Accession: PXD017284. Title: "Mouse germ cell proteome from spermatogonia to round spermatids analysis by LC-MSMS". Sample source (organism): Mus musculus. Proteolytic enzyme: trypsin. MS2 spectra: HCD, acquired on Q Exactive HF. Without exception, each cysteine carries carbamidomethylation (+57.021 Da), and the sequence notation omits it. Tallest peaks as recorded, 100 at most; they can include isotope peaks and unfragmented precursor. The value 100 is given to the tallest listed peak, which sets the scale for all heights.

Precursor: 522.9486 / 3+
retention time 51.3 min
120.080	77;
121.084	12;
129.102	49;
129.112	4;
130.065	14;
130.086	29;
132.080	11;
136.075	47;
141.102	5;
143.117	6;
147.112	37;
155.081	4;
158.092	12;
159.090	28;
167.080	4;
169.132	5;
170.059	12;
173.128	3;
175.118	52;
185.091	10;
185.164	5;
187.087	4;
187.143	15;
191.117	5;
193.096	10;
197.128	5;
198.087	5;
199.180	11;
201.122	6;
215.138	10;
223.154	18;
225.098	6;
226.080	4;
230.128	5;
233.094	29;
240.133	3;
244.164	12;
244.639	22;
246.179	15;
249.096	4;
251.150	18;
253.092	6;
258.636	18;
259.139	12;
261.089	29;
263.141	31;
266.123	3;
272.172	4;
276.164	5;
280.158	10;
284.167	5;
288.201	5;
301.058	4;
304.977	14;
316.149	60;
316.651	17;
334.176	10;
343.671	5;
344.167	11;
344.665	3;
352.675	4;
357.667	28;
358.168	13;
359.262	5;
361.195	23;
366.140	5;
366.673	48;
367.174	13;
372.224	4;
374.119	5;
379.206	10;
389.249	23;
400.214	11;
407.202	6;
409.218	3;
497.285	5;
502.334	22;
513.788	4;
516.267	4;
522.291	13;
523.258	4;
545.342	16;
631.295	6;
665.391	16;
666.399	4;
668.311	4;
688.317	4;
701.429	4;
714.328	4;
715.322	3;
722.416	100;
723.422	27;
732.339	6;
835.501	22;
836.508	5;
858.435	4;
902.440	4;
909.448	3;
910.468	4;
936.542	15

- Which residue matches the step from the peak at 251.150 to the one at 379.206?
  Measured gap 128.056 versus residue mass 128.059: a match to glutamine (Q).

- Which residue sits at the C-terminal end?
  The residue is arginine (R).

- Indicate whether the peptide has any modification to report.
  No.

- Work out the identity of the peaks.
  Imm-R 129.11; Imm-Y 136.08; y1-NH3 158.09; y1 175.12; TI-CO internal 187.14; TI-H2O internal 197.13; TI internal 215.14; a2 223.15; HD-CO internal 225.10; b2 251.15; HD internal 253.09; b4 2+ 258.64; b4 2+ 13C 259.14; QH internal 266.12; y2 276.16; b5 2+ 316.15; b5 2+ 13C 316.65; IGY internal 334.18; b6-H2O 2+ 357.67; b6-H2O 2+ 13C 358.17; b3-H2O 361.20; b6 2+ 366.67; b6 2+ 13C 367.17; y3-NH3 372.22; b3 379.21; y3 389.25; y4 502.33; b4 516.27; b5 631.30; y5 665.39; y5 13C 666.40; b6-H2O 714.33; b6-NH3 715.32; y6 722.42; y6 13C 723.42; b6 732.34; y7 835.50; y7 13C 836.51; b8 902.44; y8 936.54

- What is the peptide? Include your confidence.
  HIQHDTIGYLLTR 99%

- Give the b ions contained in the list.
  b2, b3, b4, b5, b6 and b8.

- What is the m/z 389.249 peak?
  Ion: y3. m/z: 389.249. Corresponds to the last 3 residues (LTR), charge 1+.

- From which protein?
  N-alpha-acetyltransferase 25, NatB auxiliary subunit (Naa25, Q8BWZ3), residues 536 to 548.

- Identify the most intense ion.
  The peak at m/z 722.416 is assigned to y6, which represents the last 6 residues (GYLLTR), charge 1+.